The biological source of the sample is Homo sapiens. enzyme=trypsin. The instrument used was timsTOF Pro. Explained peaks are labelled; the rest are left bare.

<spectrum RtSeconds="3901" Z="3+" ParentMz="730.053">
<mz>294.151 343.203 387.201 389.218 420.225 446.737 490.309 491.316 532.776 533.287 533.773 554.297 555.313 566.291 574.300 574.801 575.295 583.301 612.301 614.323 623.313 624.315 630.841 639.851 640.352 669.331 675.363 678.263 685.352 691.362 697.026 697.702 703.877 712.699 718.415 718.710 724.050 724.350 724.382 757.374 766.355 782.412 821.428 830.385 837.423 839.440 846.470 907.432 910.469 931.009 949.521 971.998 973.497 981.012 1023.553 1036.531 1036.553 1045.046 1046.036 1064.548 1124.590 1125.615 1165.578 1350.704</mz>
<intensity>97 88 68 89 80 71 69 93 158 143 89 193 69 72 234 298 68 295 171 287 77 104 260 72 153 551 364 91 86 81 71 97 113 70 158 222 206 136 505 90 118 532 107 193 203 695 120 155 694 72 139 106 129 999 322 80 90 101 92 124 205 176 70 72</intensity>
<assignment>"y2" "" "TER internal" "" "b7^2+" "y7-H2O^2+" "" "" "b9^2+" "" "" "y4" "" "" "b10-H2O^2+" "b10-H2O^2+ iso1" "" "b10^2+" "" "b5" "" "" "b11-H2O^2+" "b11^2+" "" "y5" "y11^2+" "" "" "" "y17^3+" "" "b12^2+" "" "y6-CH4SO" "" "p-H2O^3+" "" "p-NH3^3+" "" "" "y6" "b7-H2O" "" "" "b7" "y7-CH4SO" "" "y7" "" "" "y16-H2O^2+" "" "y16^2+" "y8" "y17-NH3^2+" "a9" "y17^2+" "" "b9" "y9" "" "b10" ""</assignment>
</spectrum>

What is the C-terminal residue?
K = lysine.

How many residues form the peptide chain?
18 residues long.

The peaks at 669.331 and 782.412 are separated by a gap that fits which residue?
The match is leucine or isoleucine (L/I): gap 113.081, residue mass 113.084.

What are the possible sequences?
VQTERPQPQTLQLDFLM(+15.99)K
Reliability: 0.99